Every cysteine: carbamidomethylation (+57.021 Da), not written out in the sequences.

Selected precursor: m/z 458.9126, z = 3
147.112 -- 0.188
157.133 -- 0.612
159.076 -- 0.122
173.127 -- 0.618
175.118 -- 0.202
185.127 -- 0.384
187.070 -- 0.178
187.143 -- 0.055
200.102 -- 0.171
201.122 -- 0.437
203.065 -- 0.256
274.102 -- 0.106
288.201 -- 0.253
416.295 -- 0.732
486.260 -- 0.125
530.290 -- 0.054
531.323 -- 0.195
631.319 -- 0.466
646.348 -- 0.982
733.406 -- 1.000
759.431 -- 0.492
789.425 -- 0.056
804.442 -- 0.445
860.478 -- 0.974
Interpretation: LSDAQTIDDLRK, secure, 99%
Chemical formula: C57H99N17O22; Precursor mass error: +0.7 ppm; Intensity explained: 67%; Backbone bonds with an ion: 9 of 11; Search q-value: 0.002; Neutral mass: 1373.716 Da; Order not fixed by the main ion series: A4-Q5, L10-R11
Explained peaks: y1 at 147.11 | internal DA-CO at 159.08 | a2 at 173.13 | internal DA at 187.07 | internal AQ at 200.10 | b2 at 201.12 | internal SD at 203.07 | internal SDA at 274.10 | y3 at 416.30 | y8-NH3 2+ at 486.26 | y9 2+ at 530.29 | y4 at 531.32 | y11 2+ at 631.32 | y5 at 646.35 | y6 at 759.43 | y7 at 860.48

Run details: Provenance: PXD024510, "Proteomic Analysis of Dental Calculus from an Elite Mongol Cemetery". Conditions of this sample: organism: Homo sapiens; material: dental calculus (archaeological); extract: SP3 protein extraction, trypsin digest. Protease used: trypsin. Measured on Q Exactive.